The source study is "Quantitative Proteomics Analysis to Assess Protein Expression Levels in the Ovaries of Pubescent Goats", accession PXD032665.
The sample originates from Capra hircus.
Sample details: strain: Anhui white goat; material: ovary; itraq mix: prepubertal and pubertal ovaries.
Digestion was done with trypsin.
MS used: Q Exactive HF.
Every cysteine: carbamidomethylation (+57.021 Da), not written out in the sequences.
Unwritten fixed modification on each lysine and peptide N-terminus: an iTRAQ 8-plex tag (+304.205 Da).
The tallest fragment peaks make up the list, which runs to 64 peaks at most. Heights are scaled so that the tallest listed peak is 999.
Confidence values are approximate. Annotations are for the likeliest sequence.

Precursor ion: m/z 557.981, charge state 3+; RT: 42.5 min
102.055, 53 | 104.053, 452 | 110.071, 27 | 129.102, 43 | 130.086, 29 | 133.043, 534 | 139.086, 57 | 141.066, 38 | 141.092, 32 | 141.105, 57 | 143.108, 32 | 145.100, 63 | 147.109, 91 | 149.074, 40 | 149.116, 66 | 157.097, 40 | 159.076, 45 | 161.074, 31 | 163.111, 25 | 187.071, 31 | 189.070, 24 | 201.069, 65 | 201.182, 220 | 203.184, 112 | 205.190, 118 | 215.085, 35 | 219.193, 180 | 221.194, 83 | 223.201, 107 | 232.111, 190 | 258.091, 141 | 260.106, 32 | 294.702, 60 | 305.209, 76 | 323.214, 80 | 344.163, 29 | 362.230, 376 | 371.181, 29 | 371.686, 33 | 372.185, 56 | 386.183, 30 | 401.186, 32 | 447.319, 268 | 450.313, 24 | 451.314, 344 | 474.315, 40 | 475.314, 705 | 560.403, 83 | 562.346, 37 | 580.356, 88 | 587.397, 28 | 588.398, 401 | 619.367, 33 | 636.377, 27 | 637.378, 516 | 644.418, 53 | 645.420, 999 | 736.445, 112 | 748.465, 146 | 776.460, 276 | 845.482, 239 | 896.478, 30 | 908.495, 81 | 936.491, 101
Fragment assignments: imm E 102.055 | imm M 104.053 | internal VG-CO 129.102 | imm C(cam) 133.043 | internal VG 157.097 | internal GE-CO 159.076 | internal GM-CO 161.074 | internal GE 187.071 | internal GM 189.070 | internal CV-CO 232.111 | internal CV 260.106 | whole tag 305.209 | b1 362.230 | a2 447.319 | y1 451.314 | b2 475.314 | a3 560.403 | y2-H2O 562.346 | y2 580.356 | b3 588.398 | y3-H2O 619.367 | y3 637.378 | b4 645.420 | y4 736.445 | a5 748.465 | b5 776.460 | y5 896.478 | a6 908.495 | b6 936.491
Sequence: GLLGMCVGEK
Confidence in the match: 0.99
Next best: -
Chemical formula: C58[13C]14H126N18[15N]2O20S2; Theoretical neutral mass: 1670.9309 Da; Explained intensity: 72%; Bonds covered: 9 of 9; Observed mass: 1670.921 Da